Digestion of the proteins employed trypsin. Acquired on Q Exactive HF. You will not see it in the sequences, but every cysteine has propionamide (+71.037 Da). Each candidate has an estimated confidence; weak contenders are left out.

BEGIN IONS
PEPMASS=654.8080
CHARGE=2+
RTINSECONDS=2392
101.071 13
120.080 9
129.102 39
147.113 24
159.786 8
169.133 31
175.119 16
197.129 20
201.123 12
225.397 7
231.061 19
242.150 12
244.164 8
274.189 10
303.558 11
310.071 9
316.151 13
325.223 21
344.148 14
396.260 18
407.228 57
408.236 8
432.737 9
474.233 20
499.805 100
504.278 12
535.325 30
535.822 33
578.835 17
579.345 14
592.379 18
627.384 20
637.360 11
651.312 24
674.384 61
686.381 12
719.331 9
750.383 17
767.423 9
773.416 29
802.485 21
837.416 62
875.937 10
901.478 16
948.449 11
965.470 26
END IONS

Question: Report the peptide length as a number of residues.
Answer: It contains 11 residues.

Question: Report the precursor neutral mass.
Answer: 1307.601 Da, obtained as 2 × (m/z − 1.00728).

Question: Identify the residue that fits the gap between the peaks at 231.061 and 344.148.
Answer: The spacing comes out at 113.087. That corresponds to leucine or isoleucine (L/I), residue mass 113.084.

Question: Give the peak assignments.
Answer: [(175.119, "y1"), (274.189, "y2"), (504.278, "y4"), (651.312, "y5"), (750.383, "y6"), (837.416, "y7"), (965.470, "y8"), (231.061, "b2"), (344.148, "b3"), (686.381, "y6-CH4SO"), (773.416, "y7-CH4SO"), (901.478, "y8-CH4SO"), (948.449, "y8-NH3"), (474.233, "y8-H2O 2+"), (316.151, "a3"), (101.071, "Q immonium")]

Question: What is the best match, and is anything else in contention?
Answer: DDIQSVM(ox)TEVR [0.99]

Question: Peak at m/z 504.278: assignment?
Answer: Peak m/z 504.278 -> y4: the last 4 residues (TEVR), charge 1+.

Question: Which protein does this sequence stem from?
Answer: Coatomer subunit beta (COPB1, A0JN39), residues 470 to 480.

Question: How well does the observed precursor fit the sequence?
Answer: The deviation from the calculated m/z of 654.8086 is -1.0 ppm.